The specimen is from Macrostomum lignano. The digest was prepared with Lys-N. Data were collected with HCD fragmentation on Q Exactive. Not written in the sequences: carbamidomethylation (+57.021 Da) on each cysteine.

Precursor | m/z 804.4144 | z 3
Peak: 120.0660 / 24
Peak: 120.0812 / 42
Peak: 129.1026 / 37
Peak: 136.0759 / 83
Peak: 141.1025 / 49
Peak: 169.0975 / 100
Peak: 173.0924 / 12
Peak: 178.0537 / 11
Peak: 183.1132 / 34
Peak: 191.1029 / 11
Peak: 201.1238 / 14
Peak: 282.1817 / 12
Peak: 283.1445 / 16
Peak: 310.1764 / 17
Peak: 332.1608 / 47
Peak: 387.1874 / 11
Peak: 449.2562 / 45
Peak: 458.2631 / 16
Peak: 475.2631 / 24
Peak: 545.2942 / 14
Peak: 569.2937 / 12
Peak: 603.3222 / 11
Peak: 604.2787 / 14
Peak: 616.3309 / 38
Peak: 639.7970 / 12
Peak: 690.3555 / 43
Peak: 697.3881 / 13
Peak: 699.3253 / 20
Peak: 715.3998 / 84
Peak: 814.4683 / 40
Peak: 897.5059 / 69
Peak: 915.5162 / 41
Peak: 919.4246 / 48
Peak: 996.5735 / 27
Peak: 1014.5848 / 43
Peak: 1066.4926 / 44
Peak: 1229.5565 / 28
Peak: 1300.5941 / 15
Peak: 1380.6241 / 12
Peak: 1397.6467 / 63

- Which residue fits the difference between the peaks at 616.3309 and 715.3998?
  Gap: 99.0689 | Match: valine (V) | Residue mass: 99.0684

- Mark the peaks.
    120.0660 y1
  191.1029 y2
  475.2631 y4
  603.3222 y5
  690.3555 y6
  919.4246 y8
  1066.4926 y9
  1229.5565 y10
  1300.5941 y11
  1397.6467 y12
  699.3253 y12++
  545.2942 b5
  616.3309 b6
  715.3998 b7
  814.4683 b8
  915.5162 b9
  458.2631 b9++
  1014.5848 b10
  173.0924 y2-H2O
  1380.6241 y12-NH3
  697.3881 b7-H2O
  897.5059 b9-H2O
  449.2562 b9-H2O++
  996.5735 b10-H2O
  141.1025 internal PA-CO
  169.0975 internal PA
  183.1132 internal TV-H2O
  201.1238 internal TV
  332.1608 internal PAY
  387.1874 internal VTDA
  120.0812 imm F
  136.0759 imm Y

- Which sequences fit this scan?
  KTVTDAVVTVPAYFNDSQRQAT (confidence 99%)

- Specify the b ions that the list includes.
  b5, b6, b7, b8, b9 and b10.